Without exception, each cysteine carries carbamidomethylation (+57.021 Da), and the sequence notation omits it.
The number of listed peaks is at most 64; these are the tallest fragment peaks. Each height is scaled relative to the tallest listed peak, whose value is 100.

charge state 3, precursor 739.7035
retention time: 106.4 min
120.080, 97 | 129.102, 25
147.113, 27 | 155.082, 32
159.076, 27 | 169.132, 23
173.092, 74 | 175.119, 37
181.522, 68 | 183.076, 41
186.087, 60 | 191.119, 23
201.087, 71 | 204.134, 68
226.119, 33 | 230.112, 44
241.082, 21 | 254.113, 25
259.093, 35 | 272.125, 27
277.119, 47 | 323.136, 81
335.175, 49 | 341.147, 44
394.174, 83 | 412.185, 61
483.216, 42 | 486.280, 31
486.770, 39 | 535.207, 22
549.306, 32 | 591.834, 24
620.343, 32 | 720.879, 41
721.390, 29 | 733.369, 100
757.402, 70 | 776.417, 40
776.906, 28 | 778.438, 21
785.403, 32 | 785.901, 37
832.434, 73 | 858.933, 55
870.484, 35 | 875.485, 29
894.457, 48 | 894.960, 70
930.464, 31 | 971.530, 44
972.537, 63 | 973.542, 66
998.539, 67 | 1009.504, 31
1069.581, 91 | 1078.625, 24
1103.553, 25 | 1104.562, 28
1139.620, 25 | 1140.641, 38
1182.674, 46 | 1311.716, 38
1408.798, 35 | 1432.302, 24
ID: EAASAAFEEELAQLHATLMGK, probability 99%
Calculated monoisotopic mass: 2216.0783 Da; Precursor error: +4.7 ppm; Backbone bonds with an ion: 17 of 20; Observed mass: 2216.089 Da
Assigned peaks: imm. F 120.080 | y10 1069.581 | a2 173.092 | b2 201.087 | y7 757.402 | y16++ iso1 894.960 | y2 204.134 | y9 998.539 | b5-H2O 412.185 | y15++ 858.933 | y3 335.175 | y16++ 894.457 | int. FE 277.119 | y11 1182.674 | b4-H2O 341.147 | int. AAS 230.112 | b6-H2O 483.216 | b2-H2O 183.076 | y13++ 720.879 | y12 1311.716 | y14++ iso1 785.901 | int. EE 259.093 | y8 870.484 | y14++ 785.403 | y6 620.343 | y5 549.306 | b3 272.125 | y1 147.113 | int. AS 159.076 | y1-H2O 129.102 | b3-H2O 254.113 | y11++ 591.834 | int. FEEE 535.207 | int. EE-H2O 241.082

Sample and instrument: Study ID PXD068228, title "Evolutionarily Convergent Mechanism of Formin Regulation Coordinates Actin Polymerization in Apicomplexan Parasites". The sample derives from Toxoplasma gondii ME49. The sample: strain: ME49; extract: in-gel tryptic digest. Digestion enzyme: trypsin. The instrument used was Orbitrap Eclipse.